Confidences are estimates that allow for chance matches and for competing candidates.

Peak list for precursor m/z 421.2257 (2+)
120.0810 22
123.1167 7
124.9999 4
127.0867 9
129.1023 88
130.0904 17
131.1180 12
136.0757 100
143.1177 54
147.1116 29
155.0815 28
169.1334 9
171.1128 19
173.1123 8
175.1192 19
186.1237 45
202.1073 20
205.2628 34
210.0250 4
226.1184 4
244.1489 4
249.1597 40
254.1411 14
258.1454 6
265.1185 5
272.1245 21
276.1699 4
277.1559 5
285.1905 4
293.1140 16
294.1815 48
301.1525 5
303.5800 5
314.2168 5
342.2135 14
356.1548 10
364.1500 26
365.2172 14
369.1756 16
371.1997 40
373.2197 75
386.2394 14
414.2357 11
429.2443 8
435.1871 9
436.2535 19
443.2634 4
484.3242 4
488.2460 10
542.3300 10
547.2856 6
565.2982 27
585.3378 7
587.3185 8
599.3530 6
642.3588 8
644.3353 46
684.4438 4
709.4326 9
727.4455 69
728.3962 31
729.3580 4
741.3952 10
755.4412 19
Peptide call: IYEAAFK - 99%
Explained intensity: 36%
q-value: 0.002
Organism: Pyrococcus furiosus
Stretches of unproven order: I1-Y2
Peak labels: 136.0757 -> imm. Y, 129.1023 -> y1-H2O, 294.1815 -> y2, 249.1597 -> a2, 147.1116 -> y1, 565.2982 -> y5, 364.1500 -> internal-YEA, 120.0810 -> imm. F, 272.1245 -> internal-EAA, 436.2535 -> y4, 365.2172 -> y3, 435.1871 -> internal-YEAA, 547.2856 -> y5-H2O, 277.1559 -> b2, 276.1699 -> y2-H2O

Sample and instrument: Biological source: Pyrococcus furiosus. Structure-function study of archaeal RNA polymerase and Spt4/5 in Pyrococcus furiosus. Affinity purification-mass spectrometry compared His-tagged RNA polymerase (rpoD-tagged strain) pulldowns with a His-tag-only control strain to identify interacting proteins, four replicates each. Recorded for this sample: material: His-tag affinity eluate from cell lysate; genotype: His-tagged rpoD (RNA polymerase subunit D); treatment: pulldown bait: His-tagged RNA polymerase; time: 12 hours growth; medium: half-strength SME with yeast extract, peptone, pyruvate; setting: 95 °C, anaerobic. Protease used: trypsin. Mass spectrometer used: Q Exactive HF.